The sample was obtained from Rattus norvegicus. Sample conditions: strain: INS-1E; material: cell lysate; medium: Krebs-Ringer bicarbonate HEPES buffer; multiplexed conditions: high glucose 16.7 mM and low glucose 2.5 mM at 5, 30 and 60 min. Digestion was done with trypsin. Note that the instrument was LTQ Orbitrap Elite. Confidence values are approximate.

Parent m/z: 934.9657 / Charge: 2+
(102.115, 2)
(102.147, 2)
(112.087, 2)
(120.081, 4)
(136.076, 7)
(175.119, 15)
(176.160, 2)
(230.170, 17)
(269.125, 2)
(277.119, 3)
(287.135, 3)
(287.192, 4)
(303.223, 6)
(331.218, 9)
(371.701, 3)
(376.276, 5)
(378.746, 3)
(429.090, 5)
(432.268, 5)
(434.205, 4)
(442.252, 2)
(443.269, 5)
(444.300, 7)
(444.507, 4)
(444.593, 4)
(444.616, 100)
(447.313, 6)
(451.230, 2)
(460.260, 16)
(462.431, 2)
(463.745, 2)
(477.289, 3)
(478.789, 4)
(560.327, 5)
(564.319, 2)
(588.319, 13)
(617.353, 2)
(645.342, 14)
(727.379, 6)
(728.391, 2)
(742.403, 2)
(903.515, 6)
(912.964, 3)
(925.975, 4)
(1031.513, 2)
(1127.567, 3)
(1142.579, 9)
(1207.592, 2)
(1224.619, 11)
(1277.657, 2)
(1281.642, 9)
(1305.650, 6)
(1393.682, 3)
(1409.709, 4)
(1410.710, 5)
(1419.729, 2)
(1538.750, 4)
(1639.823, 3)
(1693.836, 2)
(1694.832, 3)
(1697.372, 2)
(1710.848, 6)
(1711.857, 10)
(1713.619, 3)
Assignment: [TMT6plex]-TEQGPPSSEYIFER
Posterior probability: 99%
Mods: a TMT 6/10/11-plex tag on the N-terminus | Formula: C80[13C]4H126N19[15N]O28 | Precursor error: +0.7 ppm | Matched intensity: 32% | From protein: Ornithine aminotransferase, mitochondrial (Oat, P04182) | Position in protein: 33-46 | Organism: Rattus norvegicus | Residues the ladder does not order: P5-E9, F12-E13
Matched peaks: intact tag at 230.170; b2 at 460.260; y1 at 175.119; b4 at 645.342; b3 at 588.319; b1 at 331.218; imm Y at 136.076; y5 at 727.379; a1 at 303.223; a2 at 432.268; a3 at 560.327; y3-17 at 434.205; imm F at 120.081; y2-17 at 287.135; imm R-17 at 112.087; b2-18 at 442.252; y4 at 564.319; y3 at 451.230